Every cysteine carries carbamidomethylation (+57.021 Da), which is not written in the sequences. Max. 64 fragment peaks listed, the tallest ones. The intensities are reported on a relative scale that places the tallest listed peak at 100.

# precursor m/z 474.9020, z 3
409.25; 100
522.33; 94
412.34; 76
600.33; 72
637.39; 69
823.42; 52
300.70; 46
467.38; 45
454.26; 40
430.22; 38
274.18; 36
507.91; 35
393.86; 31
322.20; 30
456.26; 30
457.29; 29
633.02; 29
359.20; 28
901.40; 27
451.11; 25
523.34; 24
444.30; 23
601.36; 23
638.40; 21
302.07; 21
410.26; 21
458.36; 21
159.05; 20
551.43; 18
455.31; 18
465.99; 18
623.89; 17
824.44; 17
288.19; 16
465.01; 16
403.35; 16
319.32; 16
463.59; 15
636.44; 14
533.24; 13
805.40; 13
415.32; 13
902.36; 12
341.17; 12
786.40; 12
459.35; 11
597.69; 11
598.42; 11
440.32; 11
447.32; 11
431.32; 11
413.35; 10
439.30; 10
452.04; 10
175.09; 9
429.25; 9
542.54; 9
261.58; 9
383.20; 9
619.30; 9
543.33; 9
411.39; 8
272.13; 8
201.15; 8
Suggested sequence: SAEALQWDLSFR 99%
Monoisotopic mass: 1421.6939 Da
Precursor error: -6.8 ppm
Cleavages seen: 9 of 11
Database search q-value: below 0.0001
Neutral mass: 1421.684 Da
Residues whose order the peaks leave open: S1-A2, L5-Q6
Peak identities: y1 = 175.09; y2 = 322.20; y3 = 409.25; y4 = 522.33; y5 = 637.39; y5^2 = 319.32; y6 = 823.42; y6^2 = 412.34; y10^2 = 633.02; b3 = 288.19; b4 = 359.20; b6 = 600.33; b6^2 = 300.70; b7 = 786.40; b7^2 = 393.86; b8 = 901.40; b9^2 = 507.91; b10^2 = 551.43; y5-H2O = 619.30; b4-H2O = 341.17; b5-H2O = 454.26; a5 = 444.30; y3 iso1 = 410.26; y4 iso1 = 523.34; b6 iso1 = 601.36; y5 iso1 = 638.40; y6 iso1 = 824.44; b8 iso1 = 902.36

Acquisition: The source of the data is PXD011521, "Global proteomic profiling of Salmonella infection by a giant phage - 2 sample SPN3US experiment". Cells pelleted and boiled in SDS buffer; SDS-PAGE with six gel slices per lane; TCEP reduction, iodoacetamide alkylation, trypsin digestion; label-free HPLC-ESI-MS/MS on an LTQ Orbitrap Velos Pro. Cleavage enzyme: trypsin. Instrument = LTQ Orbitrap Velos. Fragment masses are of low resolution, good to about 0.5 m/z.